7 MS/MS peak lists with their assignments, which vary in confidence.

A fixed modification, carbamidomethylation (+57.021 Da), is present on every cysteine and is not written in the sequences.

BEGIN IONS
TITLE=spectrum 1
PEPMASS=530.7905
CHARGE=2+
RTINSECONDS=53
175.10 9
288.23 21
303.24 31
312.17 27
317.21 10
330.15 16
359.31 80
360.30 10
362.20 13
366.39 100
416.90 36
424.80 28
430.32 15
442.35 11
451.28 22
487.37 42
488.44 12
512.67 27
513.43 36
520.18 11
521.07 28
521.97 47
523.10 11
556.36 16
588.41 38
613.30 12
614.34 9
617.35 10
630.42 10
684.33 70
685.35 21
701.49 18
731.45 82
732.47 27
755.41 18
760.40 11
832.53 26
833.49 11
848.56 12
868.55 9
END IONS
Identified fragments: 175.10 (y1) | 288.23 (y2) | 312.17 (b3-H2O) | 330.15 (b3) | 359.31 (y3) | 360.30 (y3 M+1) | 366.39 (y7++) | 416.90 (y8++) | 430.32 (y4) | 487.37 (y5) | 488.44 (y5 M+1) | 521.97 (precursor-H2O++) | 556.36 (b5-H2O) | 613.30 (b6-H2O) | 617.35 (y6-NH3) | 684.33 (b7-H2O) | 685.35 (b7-H2O M+1) | 731.45 (y7) | 732.47 (y7 M+1) | 755.41 (b8-H2O) | 832.53 (y8) | 833.49 (y8 M+1) | 868.55 (b9-H2O)
Ranked matches:
1. EVTPFGAALR [0.99]
Theoretical neutral mass: 1059.5713 Da | Error: -4.6 ppm | Cleavages seen: 7 of 9

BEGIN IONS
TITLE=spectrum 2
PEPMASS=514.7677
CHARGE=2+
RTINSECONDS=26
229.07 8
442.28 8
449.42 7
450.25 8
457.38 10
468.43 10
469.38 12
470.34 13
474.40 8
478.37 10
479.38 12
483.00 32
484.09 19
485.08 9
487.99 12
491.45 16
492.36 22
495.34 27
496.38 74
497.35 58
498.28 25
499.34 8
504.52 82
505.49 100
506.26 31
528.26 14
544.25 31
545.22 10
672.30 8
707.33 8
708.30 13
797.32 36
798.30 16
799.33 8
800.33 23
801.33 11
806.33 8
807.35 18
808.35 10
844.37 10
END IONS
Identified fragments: no ion series assigned
Ranked matches: not identified

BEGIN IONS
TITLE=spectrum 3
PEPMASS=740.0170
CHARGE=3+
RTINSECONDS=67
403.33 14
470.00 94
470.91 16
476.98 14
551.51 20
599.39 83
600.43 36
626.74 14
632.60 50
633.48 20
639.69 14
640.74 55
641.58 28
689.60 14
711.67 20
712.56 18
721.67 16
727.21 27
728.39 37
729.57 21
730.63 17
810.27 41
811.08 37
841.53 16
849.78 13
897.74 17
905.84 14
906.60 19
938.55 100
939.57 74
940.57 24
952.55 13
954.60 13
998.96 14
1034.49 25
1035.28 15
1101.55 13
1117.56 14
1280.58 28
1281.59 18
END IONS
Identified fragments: 470.00 (y9++) | 551.51 (y10++) | 599.39 (y6) | 600.43 (y6 M+1) | 640.74 (b11++) | 728.39 (y7) | 729.57 (y7 M+1) | 810.27 (b14++) | 841.53 (y8) | 897.74 (y16-H2O++) | 906.60 (y16++) | 938.55 (y9) | 939.57 (y9 M+1) | 952.55 (b9-NH3) | 1101.55 (y10)
Ranked matches:
1. GQYGHVVIDM(ox)YPLEPGSNPK picked at isotope +1 [0.75]
2. something unlisted [0.25]

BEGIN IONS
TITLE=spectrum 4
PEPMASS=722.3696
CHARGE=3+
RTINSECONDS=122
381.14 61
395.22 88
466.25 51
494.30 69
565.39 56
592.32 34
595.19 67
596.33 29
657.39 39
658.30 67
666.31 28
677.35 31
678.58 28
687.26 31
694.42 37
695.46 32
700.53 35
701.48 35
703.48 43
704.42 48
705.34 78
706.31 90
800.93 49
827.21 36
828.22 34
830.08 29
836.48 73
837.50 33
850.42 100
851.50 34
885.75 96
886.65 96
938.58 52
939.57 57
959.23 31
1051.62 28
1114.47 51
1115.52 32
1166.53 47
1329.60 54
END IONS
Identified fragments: no ion series assigned
Ranked matches: no peptide assigned

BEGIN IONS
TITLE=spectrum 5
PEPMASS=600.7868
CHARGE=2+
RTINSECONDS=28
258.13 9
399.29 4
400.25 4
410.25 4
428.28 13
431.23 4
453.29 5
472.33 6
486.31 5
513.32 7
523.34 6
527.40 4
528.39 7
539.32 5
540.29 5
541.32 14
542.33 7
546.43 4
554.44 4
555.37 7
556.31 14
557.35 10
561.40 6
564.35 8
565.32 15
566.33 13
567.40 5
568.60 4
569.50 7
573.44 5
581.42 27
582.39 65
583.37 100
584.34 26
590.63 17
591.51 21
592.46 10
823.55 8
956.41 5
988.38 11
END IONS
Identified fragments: no ion series assigned
Ranked matches: no reliable match

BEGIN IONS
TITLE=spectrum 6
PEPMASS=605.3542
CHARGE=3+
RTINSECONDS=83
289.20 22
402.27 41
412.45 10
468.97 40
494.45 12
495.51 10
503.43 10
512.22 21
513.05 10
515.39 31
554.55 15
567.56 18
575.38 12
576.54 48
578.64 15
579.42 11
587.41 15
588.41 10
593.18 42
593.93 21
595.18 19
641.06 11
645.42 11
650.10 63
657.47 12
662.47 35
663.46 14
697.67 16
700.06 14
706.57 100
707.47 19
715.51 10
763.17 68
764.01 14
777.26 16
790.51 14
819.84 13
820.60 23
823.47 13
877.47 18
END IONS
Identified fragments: 289.20 (y2) | 402.27 (y3) | 412.45 (b9++) | 468.97 (b10++) | 515.39 (y4) | 567.56 (b12-H2O++) | 576.54 (b12++) | 641.06 (b13-H2O++) | 645.42 (y5-NH3) | 650.10 (b13++) | 662.47 (y5) | 663.46 (y5 M+1) | 697.67 (b14-H2O++) | 706.57 (b14++) | 763.17 (b15++) | 790.51 (y6) | 823.47 (b9) | 877.47 (y7)
Ranked matches:
1. GATGRPVALLSQFLLNR picked at isotope +1 [0.90]
Theoretical neutral mass: 1812.0370 Da | Cleavages seen: 7 of 16

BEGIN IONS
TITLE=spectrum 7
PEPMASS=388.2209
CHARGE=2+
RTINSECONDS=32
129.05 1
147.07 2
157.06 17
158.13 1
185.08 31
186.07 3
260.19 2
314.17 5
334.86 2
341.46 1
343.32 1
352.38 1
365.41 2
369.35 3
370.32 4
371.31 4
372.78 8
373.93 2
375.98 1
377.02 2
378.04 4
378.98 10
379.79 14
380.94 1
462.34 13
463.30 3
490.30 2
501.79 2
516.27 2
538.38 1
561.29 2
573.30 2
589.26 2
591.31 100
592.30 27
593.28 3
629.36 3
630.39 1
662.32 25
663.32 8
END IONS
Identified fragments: 147.07 (y1) | 157.06 (a2) | 185.08 (b2) | 260.19 (y2) | 314.17 (b3) | 378.98 (precursor-H2O++) | 462.34 (y4) | 463.30 (y4 M+1) | 516.27 (b5) | 591.31 (y5) | 592.30 (y5 M+1) | 629.36 (b6) | 630.39 (b6 M+1) | 662.32 (y6) | 663.32 (y6 M+1)
Ranked matches:
1. LAEAMLK [0.80]
2. something unlisted [0.20]

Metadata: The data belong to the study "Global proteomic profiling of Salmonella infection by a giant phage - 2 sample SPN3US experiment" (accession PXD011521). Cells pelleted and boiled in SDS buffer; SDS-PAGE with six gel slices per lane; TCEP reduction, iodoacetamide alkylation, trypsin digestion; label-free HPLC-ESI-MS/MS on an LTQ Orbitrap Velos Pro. Proteins were cut into peptides with trypsin. Instrument = LTQ Orbitrap Velos. The fragment scans are low resolution (about ±0.5 m/z).